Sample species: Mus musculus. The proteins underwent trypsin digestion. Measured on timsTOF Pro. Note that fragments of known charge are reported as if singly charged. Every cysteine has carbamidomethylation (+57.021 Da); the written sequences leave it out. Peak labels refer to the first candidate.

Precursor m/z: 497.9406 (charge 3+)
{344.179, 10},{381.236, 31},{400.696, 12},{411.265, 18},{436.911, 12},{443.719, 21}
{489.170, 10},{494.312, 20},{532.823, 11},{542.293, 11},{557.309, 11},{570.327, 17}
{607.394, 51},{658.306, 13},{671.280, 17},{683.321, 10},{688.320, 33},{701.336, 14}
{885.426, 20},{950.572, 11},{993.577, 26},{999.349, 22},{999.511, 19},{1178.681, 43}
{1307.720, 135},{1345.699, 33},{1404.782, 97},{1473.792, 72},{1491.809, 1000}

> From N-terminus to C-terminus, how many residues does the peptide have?
It contains 12 residues.

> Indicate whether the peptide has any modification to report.
Yes, hydroxyisobutyrylation on K7.

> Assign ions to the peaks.
494.312 -> y4, 607.394 -> y5 +L, 411.265 -> y6^2 +K(hib), 950.572 -> y7 +E, 1178.681 -> y9 +DL, 1307.720 -> y10 +E, 1404.782 -> y11 +P, 671.280 -> b6, 885.426 -> b7 +K(hib), 1345.699 -> b11, 1491.809 -> prec

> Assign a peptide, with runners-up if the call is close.
#1 SPEDLEK(hib)LLPHK (confidence 0.90)

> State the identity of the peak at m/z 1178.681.
The peak at m/z 1178.681 is the ion y9, which here means the last 9 residues (DLEKLLPHK), charge 1+.

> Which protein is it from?
Glucose-6-phosphate isomerase (Gpi, P06745), residues 455 to 466.

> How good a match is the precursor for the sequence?
A theoretical m/z of 497.9400 puts the error at +1.3 ppm.